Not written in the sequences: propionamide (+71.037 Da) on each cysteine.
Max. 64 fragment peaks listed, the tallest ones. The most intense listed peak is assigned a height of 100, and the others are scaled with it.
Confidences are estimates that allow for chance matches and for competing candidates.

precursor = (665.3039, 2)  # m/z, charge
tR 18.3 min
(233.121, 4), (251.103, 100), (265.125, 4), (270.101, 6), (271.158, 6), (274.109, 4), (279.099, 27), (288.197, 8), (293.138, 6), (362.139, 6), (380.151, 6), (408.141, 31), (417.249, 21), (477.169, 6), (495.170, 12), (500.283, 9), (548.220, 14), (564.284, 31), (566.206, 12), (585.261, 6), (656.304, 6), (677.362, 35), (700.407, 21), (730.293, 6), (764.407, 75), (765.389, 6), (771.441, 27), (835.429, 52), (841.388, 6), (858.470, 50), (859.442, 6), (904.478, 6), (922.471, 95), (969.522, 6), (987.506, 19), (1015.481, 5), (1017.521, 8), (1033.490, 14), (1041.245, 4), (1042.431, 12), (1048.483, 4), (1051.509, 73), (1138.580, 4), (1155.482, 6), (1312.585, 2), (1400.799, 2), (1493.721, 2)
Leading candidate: DYESASLM(+15.99)EIR, 99%
Modifications: oxidation on M8 | Chemical formula: C55H88N14O22S | Mass error: +1.1 ppm | Matched intensity: 82% | Bond coverage: 9 of 10 | Precursor neutral mass: 1328.593 Da | Stretches of unproven order: D1-Y2
Peak labels: 251.103 a2 | 279.099 b2 | 288.197 y2 | 380.151 a3 | 408.141 b3 | 417.249 y3 | 477.169 b4-H2O | 495.170 b4 | 500.283 y4-CH4SO | 564.284 y4 | 566.206 b5 | 656.304 prec-H2O²⁺ | 677.362 y5 | 764.407 y6 | 771.441 y7-CH4SO | 835.429 y7 | 858.470 y8-CH4SO | 922.471 y8 | 987.506 y9-CH4SO | 1033.490 y9-H2O | 1051.509 y9 | 1155.482 b10

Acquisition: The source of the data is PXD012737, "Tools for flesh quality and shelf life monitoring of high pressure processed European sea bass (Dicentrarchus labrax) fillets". Material from Dicentrarchus labrax was analysed. The study tests how high pressure processing (600 MPa, 25 °C, 5 min) affects the quality and shelf life of European sea bass fillets stored at 2 °C, compared with unprocessed control fillets. Label-free SWATH-MS proteomics was run on pooled myofibrillar and sarcoplasmic protein extracts from control and processed fillets after short-term and long-term storage. Sample conditions: run type: pooled QC. Enzymatic digestion was performed using trypsin. The mass spectrometer was TripleTOF 5600.